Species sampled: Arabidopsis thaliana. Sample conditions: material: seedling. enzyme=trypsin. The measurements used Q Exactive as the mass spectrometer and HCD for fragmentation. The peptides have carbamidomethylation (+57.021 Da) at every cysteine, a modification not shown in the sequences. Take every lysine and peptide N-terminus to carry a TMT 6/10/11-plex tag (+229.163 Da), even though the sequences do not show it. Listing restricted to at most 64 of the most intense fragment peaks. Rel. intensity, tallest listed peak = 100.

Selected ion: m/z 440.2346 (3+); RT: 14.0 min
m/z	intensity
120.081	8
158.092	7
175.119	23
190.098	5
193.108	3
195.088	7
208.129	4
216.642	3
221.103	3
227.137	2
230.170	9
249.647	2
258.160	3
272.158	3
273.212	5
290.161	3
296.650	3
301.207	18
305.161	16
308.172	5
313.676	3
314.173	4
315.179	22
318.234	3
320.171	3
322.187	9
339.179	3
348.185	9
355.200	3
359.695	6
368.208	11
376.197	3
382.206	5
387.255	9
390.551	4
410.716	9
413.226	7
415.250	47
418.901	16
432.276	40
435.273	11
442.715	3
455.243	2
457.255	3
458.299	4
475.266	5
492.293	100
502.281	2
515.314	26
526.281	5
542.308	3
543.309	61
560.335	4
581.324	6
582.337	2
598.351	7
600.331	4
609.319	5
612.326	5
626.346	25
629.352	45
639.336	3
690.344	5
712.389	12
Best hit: ANQM[+15.9949]HGLFR
Reliability: 99%
Modified residues: oxidation on M4 | Chemical formula: C54[13C]4H92N17[15N]O15S | Monoisotopic mass: 1317.6815 Da | Explained intensity: 73% | Bonds covered: 8 of 8 | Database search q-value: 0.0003 | Order taken from the database: none
Peak assignments: 120.081 = immonium F, 158.092 = y1-NH3, 175.119 = y1, 195.088 = int HG, 230.170 = whole tag, 273.212 = a1, 301.207 = b1, 305.161 = y2-NH3, 308.172 = int HGL, 315.179 = y5(2+), 322.187 = y2, 387.255 = a2, 415.250 = b2, 418.901 = precursor-CH4SO(3+), 435.273 = y3, 442.715 = b6(2+), 455.243 = int HGLF, 475.266 = y4-NH3, 492.293 = y4, 515.314 = a3, 526.281 = b3-NH3, 543.309 = b3, 612.326 = y5-NH3, 626.346 = b4-CH4SO, 629.352 = y5, 690.344 = b4, 712.389 = y6-CH4SO